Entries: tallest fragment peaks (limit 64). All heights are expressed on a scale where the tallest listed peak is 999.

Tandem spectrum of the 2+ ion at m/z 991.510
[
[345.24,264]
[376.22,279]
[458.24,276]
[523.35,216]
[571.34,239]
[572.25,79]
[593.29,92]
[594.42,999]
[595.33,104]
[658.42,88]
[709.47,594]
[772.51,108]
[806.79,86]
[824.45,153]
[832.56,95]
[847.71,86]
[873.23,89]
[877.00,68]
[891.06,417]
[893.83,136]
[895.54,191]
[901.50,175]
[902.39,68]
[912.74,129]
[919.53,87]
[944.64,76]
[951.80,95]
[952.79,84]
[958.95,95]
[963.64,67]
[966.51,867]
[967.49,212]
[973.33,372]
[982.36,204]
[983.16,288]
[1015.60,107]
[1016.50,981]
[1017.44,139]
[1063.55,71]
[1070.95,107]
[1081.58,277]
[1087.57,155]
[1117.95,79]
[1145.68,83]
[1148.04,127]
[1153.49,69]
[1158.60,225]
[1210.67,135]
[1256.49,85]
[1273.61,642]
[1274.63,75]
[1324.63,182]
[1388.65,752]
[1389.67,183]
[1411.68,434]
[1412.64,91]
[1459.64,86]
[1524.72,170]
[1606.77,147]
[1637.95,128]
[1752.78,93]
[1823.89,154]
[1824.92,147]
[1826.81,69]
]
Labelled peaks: b1 345.24; y1 376.22; b2 458.24; y2 523.35; b3 571.34; b3 M+1 572.25; y3 594.42; y3 M+1 595.33; b4 658.42; y4 709.47; b5 772.51; y5 824.45; y6 895.54; b6 901.50; b6 M+1 902.39; y7 966.51; y7 M+1 967.49; prec-H2O^2+ 982.36; b7 1016.50; b7 M+1 1017.44; y8-H2O 1063.55; y8 1081.58; b8 1087.57; b9 1158.60; y9 1210.67; b10 1273.61; b10 M+1 1274.63; y10 1324.63; b11 1388.65; b11 M+1 1389.67; y11 1411.68; y11 M+1 1412.64; b12 1459.64; y12 1524.72; b13 1606.77; y13 1637.95
Ranked matches:
1) (+229.16)-DLLSNEDAADDAFK(+229.16) [0.99]
Elemental formula: C80[13C]8H138N18[15N]2O31 | Explained intensity: 74% | Bond coverage: 13 of 13 | From protein: Sodium-dependent neutral amino acid transporter B(0)AT2 (SLC6A15, Q9H2J7) | Organism: Homo sapiens | Neutral mass: 1981.005 Da

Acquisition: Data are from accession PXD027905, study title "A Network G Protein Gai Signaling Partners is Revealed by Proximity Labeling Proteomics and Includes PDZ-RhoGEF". Source organism: Homo sapiens. Cleaved with trypsin. Precursors were fragmented using CID; instrument: Orbitrap Fusion. Fragment masses are of low resolution, good to about 0.5 m/z.